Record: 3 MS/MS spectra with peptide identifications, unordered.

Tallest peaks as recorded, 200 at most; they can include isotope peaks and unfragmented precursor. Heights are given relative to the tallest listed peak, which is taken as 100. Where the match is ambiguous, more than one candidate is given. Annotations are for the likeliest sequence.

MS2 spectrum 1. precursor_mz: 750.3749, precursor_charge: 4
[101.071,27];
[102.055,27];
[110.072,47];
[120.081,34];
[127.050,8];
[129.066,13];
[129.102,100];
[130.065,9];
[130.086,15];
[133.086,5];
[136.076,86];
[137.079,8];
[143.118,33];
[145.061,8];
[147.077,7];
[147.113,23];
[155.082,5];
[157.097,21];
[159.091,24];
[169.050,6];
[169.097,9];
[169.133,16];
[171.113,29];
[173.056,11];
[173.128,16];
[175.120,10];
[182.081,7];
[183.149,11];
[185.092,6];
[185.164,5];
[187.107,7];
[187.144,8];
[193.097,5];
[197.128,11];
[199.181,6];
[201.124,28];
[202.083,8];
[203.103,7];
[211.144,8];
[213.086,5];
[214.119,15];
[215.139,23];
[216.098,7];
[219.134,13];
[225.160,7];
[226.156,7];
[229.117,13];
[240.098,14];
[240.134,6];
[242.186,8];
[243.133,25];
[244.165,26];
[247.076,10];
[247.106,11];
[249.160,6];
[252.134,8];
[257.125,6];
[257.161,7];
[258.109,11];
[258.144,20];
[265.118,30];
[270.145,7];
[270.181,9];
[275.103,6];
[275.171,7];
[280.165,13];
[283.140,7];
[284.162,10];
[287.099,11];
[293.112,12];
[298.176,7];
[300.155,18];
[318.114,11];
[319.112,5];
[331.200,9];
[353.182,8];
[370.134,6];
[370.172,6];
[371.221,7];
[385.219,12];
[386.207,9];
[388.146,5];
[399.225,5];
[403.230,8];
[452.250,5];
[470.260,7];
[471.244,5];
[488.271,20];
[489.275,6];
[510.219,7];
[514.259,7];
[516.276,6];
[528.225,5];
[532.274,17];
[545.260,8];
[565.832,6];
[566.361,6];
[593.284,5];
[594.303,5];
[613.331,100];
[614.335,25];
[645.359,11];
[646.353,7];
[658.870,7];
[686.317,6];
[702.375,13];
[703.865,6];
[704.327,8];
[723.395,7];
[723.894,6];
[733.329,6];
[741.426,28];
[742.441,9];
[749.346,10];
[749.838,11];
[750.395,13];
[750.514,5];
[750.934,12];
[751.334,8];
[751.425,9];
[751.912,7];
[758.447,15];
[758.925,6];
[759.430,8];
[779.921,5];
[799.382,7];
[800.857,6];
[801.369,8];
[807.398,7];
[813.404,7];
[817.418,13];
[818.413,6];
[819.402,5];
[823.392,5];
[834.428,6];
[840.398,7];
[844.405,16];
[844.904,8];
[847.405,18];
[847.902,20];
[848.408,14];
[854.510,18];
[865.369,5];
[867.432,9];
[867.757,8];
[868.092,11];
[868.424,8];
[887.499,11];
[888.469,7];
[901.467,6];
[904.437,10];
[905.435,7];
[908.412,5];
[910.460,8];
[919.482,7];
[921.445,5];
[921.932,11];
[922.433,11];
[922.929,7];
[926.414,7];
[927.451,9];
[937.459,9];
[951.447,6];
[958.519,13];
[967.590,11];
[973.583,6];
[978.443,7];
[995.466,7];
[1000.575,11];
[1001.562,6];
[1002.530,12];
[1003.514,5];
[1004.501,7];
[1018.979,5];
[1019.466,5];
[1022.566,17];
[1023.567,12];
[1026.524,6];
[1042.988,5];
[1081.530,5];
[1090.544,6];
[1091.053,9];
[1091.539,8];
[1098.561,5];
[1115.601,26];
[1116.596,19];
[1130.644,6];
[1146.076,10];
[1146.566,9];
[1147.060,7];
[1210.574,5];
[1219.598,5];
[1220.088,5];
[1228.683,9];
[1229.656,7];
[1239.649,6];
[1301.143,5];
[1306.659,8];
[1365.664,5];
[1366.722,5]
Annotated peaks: 147.113 y1 +K; 275.171 y2 +Q; 403.230 y3 +Q; 532.274 y4 +E; 645.359 y5 +L; 758.447 y6 +L; 887.499 y7 +E; 1000.575 y8 +L; 1115.601 y9 +D; 1228.683 y10 +I; 1090.544 y18^2+; 867.432 y21^3+ +YEQ; 910.460 y22^3+ +E; 157.097 b2 +VG; 270.181 b3 +L; 399.225 b4 +E; 819.402 b7 +YEQ; 130.086 y1-NH3; 257.161 y2-H2O; 258.144 y2-NH3; 385.219 y3-H2O; 386.207 y3-NH3; 514.259 y4-H2O; 741.426 y6-NH3; 1098.561 y9-NH3; 1146.076 y19-NH3^2+; 801.369 b7-H2O; 129.102 a2; 242.186 a3; 300.155 internal GLE; 471.244 internal IDLE; 101.071 Imm-Q; 102.055 Imm-E; 110.072 Imm-H; 136.076 Imm-Y; 137.079 Imm-Y isotope; 1091.053 y18^2+ isotope; 1116.596 y9 isotope
Proposed peptide: VGLEYEQEDVKDLDHIDLELLEQQK
P(correct): 99%
PTMs: none | Elemental formula: C131H208N32O48 | Precursor mass error: -3.8 ppm | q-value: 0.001 | Precursor neutral mass: 2997.470 Da

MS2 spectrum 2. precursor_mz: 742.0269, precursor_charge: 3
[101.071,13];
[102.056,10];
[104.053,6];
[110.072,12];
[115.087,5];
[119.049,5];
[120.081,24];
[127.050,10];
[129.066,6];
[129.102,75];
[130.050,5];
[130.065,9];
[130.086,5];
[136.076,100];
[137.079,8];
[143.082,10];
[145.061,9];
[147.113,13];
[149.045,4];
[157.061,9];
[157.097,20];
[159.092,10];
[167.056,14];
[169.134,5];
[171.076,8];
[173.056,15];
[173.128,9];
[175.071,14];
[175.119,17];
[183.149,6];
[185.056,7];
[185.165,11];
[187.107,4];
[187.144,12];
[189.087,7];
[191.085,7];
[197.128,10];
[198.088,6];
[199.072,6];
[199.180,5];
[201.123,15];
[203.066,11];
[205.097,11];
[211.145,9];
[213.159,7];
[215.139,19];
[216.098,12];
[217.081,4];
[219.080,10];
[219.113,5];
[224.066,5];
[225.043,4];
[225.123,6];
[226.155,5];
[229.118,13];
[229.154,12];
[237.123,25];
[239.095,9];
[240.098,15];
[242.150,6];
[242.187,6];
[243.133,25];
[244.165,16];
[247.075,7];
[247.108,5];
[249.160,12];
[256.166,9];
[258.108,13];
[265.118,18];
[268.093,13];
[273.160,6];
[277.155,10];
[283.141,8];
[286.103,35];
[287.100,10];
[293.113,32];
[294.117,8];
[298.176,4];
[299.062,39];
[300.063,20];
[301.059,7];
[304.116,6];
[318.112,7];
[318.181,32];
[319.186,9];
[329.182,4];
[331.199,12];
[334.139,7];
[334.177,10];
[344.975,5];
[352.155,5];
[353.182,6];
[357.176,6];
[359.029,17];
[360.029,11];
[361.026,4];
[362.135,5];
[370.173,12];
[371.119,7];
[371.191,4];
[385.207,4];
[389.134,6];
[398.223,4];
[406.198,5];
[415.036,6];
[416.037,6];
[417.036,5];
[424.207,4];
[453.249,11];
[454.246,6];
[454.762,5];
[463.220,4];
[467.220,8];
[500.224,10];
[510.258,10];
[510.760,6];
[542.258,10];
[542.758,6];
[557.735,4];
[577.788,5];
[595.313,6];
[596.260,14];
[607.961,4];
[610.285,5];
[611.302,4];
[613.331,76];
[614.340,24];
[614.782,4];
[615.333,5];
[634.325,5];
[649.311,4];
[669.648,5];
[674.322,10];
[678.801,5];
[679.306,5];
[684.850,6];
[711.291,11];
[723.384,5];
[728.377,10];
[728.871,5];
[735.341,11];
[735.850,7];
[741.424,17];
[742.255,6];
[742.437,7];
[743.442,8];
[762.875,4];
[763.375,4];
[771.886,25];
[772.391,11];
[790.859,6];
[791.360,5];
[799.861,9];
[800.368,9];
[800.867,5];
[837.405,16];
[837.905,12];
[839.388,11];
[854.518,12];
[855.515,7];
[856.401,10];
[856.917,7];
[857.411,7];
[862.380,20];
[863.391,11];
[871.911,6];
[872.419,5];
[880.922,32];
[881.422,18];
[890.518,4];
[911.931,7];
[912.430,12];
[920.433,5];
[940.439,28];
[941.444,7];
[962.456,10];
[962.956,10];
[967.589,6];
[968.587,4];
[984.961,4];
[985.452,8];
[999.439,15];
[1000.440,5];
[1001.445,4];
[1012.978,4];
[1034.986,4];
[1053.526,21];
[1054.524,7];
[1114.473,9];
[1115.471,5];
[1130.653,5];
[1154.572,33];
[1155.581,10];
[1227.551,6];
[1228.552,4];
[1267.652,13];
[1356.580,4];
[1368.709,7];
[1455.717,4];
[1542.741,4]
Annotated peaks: 175.119 y1 +R; 674.322 y7; 862.380 y9 +GM; 999.439 y10 +H; 500.224 y10^2+; 1114.473 y11 +D; 557.735 y11^2+; 1227.551 y12 +I; 1356.580 y13 +E; 678.801 y13^2+; 735.341 y14^2+ +L; 799.861 y15^2+ +E; 856.401 y16^2+ +L; 920.433 y17^2+ +Q; 984.961 y18^2+ +E; 157.097 b2 +GV; 256.166 b3 +V; 385.207 b4 +E; 542.258 y5-H2O; 790.859 y15-H2O^2+; 911.931 y17-NH3^2+; 129.102 a2; 101.071 Imm-Q; 102.056 Imm-E; 104.053 Imm-M; 110.072 Imm-H; 679.306 y13^2+ isotope; 791.360 y15-H2O^2+ isotope; 800.368 y15^2+ isotope; 800.867 y15^2+ 2nd isotope; 863.391 y9 isotope; 912.430 y17-NH3^2+ isotope; 1000.440 y10 isotope; 1001.445 y10 2nd isotope; 1115.471 y11 isotope; 1228.552 y12 isotope
Proposed peptide: GVVEQLELEIDHGMGGEQGAR
P(correct): 99%
PTMs: none | Elemental formula: C92H150N28O34S | Precursor mass error: -0.1 ppm | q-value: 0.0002 | Precursor neutral mass: 2223.059 Da

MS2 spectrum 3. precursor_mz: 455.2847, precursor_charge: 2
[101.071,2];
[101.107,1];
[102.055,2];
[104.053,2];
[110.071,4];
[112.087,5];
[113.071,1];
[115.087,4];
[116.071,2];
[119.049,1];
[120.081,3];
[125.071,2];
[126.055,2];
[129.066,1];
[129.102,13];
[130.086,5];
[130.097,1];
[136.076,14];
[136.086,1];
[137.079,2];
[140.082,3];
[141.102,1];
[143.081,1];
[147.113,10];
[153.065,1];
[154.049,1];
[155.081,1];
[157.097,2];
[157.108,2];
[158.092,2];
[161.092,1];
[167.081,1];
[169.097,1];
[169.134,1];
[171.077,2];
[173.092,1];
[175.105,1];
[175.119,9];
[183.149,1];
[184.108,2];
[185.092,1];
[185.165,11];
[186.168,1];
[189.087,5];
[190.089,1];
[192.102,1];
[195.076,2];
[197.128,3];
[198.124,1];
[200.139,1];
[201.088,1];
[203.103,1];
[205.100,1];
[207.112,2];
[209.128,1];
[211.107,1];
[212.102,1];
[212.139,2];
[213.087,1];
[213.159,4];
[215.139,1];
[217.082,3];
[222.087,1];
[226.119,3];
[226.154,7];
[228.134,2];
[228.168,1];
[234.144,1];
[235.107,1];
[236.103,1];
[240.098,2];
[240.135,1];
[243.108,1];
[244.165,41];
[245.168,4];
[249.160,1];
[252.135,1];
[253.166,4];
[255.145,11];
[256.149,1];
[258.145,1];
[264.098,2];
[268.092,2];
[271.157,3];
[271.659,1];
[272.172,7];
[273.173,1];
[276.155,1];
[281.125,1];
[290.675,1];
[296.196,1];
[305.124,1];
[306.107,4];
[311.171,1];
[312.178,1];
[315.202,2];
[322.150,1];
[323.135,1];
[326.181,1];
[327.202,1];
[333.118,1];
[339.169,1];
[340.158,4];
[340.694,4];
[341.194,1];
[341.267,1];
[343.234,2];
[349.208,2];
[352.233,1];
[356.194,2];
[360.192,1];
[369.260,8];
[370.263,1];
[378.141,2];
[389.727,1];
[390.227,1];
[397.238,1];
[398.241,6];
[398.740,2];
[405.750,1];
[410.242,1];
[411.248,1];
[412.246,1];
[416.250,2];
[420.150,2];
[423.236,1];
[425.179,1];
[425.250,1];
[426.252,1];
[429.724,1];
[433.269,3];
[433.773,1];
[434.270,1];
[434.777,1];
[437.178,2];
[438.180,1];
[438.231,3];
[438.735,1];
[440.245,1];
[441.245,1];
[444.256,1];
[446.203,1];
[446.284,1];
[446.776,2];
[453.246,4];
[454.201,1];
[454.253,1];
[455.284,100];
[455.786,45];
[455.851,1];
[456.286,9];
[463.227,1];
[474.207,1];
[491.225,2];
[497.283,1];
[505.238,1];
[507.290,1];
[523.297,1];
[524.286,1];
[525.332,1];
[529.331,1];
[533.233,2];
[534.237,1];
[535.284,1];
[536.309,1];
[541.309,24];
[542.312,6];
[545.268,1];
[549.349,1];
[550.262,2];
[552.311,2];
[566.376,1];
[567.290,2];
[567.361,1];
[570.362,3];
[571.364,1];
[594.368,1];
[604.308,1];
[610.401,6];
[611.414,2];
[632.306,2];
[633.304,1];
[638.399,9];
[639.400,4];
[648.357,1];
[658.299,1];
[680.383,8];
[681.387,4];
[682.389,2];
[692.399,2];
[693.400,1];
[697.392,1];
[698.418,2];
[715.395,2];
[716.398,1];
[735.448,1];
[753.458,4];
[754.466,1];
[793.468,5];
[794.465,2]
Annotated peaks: 175.119 y1 +R; 272.172 y2 +P; 753.458 y7; 567.361 b5; 638.399 b6 +A; 735.448 b7 +P; 157.108 y1-H2O; 158.092 y1-NH3; 255.145 y2-NH3; 326.181 y3-NH3; 425.250 y4-NH3; 549.349 b5-H2O; 610.401 a6; 446.284 parent-H2O^2+; 446.776 parent-NH3^2+; 455.284 parent^2+; 112.087 Imm-R-NH3; 256.149 y2-NH3 isotope; 273.173 y2 isotope; 455.786 parent^2+ isotope; 456.286 parent^2+ 2nd isotope; 639.400 b6 isotope; 754.466 y7 isotope
Proposed peptide: RTPLVAPR
P(correct): 90%
PTMs: none | Elemental formula: C40H72N14O10 | Precursor mass error: -0.8 ppm | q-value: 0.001 | Precursor neutral mass: 908.555 Da

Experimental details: The sample was prepared from Drosophila melanogaster. Peptides were produced with trypsin as the protease. Setup: Q Exactive, HCD.